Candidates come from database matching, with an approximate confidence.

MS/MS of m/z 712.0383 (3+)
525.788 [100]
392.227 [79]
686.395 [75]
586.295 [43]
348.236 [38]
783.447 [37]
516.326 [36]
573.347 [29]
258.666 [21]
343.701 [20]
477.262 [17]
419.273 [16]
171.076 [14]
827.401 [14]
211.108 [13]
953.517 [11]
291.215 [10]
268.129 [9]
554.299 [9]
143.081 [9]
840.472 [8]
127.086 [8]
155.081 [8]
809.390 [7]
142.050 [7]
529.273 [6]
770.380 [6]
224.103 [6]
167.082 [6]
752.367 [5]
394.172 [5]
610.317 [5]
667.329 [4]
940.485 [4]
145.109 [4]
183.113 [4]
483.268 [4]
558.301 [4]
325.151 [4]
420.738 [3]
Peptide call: (+144.10)-TGP(+15.99)P(+15.99)GPSGISGPP(+15.99)GPP(+15.99)GPAGK(+144.10)
Match confidence: more likely than not, 70%
Other contenders: none in contention
Labelled peaks: 291.215 -> y1 | 348.236 -> y2 | 419.273 -> y3 | 516.326 -> y4 | 258.666 -> y4 2+ | 573.347 -> y5 | 686.395 -> y6 | 343.701 -> y6 2+ | 783.447 -> y7 | 392.227 -> y7 2+ | 840.472 -> y8 | 420.738 -> y8 2+ | 953.517 -> y9 | 477.262 -> y9 2+ | 525.788 -> y10 2+ | 554.299 -> y11 2+ | 529.273 -> b4 | 586.295 -> b5 | 770.380 -> b7 | 827.401 -> b8 | 940.485 -> b9 | 752.367 -> b7-H2O | 809.390 -> b8-H2O | 558.301 -> a5 | 127.086 -> internal-GP-CO | 143.081 -> internal-GP(+15.99)-CO | 155.081 -> internal-GP | 171.076 -> internal-GP(+15.99) | 183.113 -> internal-PP(+15.99)-CO | 211.108 -> internal-PP(+15.99) | 268.129 -> internal-P(+15.99)GP | 325.151 -> internal-GPP(+15.99)G | 145.109 -> whole tag

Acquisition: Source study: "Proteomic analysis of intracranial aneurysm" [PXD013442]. Species sampled: Homo sapiens. Conditions of this sample: material: brain vessel tissue; groups in itraq mix: control and three intracranial aneurysm subgroups (pooled). Peptides were produced with trypsin as the protease. Instrument and fragmentation method: LTQ Orbitrap, HCD.